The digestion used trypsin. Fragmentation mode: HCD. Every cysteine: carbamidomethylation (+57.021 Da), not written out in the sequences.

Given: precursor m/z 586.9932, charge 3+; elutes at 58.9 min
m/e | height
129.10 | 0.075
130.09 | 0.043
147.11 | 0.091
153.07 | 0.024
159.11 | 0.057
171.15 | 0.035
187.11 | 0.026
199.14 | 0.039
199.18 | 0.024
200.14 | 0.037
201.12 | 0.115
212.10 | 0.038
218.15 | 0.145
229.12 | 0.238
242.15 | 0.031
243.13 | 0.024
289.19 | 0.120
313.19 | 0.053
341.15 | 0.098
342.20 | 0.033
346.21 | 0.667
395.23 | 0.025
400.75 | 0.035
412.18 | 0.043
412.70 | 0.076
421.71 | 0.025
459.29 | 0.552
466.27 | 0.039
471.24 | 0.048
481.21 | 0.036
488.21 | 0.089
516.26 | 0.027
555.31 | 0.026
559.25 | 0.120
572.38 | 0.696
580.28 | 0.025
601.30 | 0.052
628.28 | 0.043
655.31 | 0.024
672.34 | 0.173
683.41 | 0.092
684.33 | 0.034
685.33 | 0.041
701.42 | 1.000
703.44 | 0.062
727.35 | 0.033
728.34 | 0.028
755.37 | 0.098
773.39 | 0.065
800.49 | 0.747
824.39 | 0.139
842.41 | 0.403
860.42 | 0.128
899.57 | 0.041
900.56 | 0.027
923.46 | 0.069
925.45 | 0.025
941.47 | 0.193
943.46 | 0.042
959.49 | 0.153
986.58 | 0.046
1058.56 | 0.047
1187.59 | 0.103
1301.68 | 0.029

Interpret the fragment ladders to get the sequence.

A neutral mass of 1757.958 Da follows from the precursor at m/z 586.9932 with charge 3+.

The y ladder begins at 19.018 (water plus a proton) and is read from the C-terminus:
y1 147.11: +128.09 = K
y2 218.15: +71.04 = A
y3 289.19: +71.04 = A
y4 346.21: +57.02 = G
y5 459.29: +113.08 = L/I
y6 572.38: +113.09 = L/I
y7 701.42: +129.04 = E
y8 800.49: +99.07 = V
y 986.58: +186.09 = a gap that may be W, or S + V (this step gives no order)
Delta mass, final y ion to intact peptide (MH+): 772.39 = a gap (residues unknown)

b series, read from the N-terminus, starting from a proton (1.007):
b 412.18: +411.17 = a gap (residues unknown)
b 559.25: +147.07 = F
b 672.34: +113.09 = L/I
b 773.39: +101.05 = T
b 860.42: +87.03 = S
b 959.49: +99.07 = V
b 1058.56: +99.07 = V
b 1187.59: +129.03 = E

These singly charged ions give only part of the sequence: [411.17 Da]FLTSVVELLGAAK. Each L may be isoleucine.

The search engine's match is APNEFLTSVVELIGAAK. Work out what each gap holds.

- APNE: calculated 411.175, observed 411.17
The whole peptide comes to 1757.956 Da, against 1757.958 measured.

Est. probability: 0.99
Labelled peaks: y1 (147.11); y2 (218.15); y3 (289.19); y4 (346.21); y5 (459.29); y6 (572.38); y7 (701.42); y8 (800.49); y8 2+ (400.75); y10 (986.58); b4 (412.18); b5 (559.25); b6 (672.34); b7 (773.39); b8 (860.42); b9 (959.49); b10 (1058.56); b11 (1187.59); y1-H2O (129.10); y1-NH3 (130.09); y2-H2O (200.14); y2-NH3 (201.12); y7-H2O (683.41); b6-NH3 (655.31); b7-H2O (755.37); b8-H2O (842.41); b9-H2O (941.47); int(SV-CO) (159.11); int(VV-CO) (171.15); int(SV) (187.11); int(VV) (199.14); int(PN) (212.10); int(VE) (229.12); int(IGA) (242.15); int(EL) (243.13); int(IGAA) (313.19); int(PNE) (341.15); int(VEL) (342.20); int(PNEF) (488.21); int(PNEFL) (601.30)